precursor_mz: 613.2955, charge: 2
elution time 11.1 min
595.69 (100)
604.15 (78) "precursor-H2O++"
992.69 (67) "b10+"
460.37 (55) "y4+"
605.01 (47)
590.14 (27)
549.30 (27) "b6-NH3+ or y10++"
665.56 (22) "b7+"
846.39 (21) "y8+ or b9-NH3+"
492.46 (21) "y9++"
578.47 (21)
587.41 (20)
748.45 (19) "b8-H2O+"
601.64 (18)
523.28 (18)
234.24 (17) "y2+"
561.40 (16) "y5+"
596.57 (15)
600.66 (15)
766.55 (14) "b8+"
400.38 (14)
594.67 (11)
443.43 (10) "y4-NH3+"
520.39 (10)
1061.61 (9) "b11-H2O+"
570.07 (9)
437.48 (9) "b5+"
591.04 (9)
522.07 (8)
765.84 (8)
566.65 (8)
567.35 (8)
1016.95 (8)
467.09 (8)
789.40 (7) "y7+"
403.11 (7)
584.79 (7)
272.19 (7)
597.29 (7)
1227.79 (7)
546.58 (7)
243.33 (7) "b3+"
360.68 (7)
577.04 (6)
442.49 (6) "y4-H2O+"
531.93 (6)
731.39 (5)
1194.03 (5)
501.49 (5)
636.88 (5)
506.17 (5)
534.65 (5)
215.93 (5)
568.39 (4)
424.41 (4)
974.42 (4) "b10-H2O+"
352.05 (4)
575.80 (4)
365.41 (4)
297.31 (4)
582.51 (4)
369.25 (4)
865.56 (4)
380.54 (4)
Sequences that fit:
1. GANHGEVTPESK - 99%
Formula: C50H80N16O20; Precursor mass error: +2.4 ppm; Matched intensity: 44%; Backbone bonds with an ion: 5 of 11; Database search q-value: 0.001; Protein match: Ig-like domain (Group 3) (SAMN02745229_03264, A0A1M6C3D4); Species: Butyrivibrio fibrisolvens; Precursor neutral mass: 1224.576 Da

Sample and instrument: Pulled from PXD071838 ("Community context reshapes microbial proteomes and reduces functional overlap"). The enzyme used for digestion was trypsin. Ions fragmented via CID. Low-resolution MS/MS; allow 0.5 m/z on fragment masses.